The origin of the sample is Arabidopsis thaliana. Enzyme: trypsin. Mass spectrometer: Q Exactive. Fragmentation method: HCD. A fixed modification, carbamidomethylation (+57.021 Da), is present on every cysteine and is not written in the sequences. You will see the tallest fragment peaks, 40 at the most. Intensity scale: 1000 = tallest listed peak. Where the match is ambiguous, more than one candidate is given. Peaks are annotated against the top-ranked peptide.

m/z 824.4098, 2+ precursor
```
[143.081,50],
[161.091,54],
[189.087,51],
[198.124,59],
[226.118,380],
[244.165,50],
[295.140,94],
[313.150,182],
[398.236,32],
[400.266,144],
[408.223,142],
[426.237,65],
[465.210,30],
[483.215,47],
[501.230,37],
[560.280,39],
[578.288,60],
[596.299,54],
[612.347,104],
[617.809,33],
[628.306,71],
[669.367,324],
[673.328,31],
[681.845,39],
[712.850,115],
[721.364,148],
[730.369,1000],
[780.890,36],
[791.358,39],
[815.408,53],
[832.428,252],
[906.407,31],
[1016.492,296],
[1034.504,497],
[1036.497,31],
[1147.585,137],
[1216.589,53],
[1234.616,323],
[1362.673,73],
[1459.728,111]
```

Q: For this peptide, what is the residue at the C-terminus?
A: Lysine, written K.

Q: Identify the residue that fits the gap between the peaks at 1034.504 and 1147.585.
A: The peaks are 113.081 apart, matching leucine or isoleucine (L/I) with residue mass 113.084.

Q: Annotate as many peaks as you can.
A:
- a2, 161.091
- b2, 189.087
- int PQ-28, 198.124
- int PQ, 226.118
- y2, 244.165
- int PQS-18, 295.140
- int PQS, 313.150
- y3, 400.266
- int PQSI, 426.237
- b5-18, 483.215
- b5, 501.230
- b6-18, 596.299
- y5, 612.347
- y10^2, 617.809
- int PQSIW[Oxidation], 628.306
- y6, 669.367
- y11-17^2, 673.328
- y11^2, 681.845
- y12-18^2, 721.364
- y12^2, 730.369
- y13^2, 780.890
- parent-18^2, 815.408
- y7, 832.428
- y8-18, 1016.492
- y8, 1034.504
- y9, 1147.585
- y10, 1234.616
- y11, 1362.673
- y12, 1459.728

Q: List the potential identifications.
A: STPQSIW[Oxidation]YGPDRPK
Chance of being right: 90%
Competing matches: none close

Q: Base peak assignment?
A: The signal at m/z 730.369 is annotated y12^2: the last 12 residues (PQSIWYGPDRPK), charge 2+.

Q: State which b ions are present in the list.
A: b2 and b5.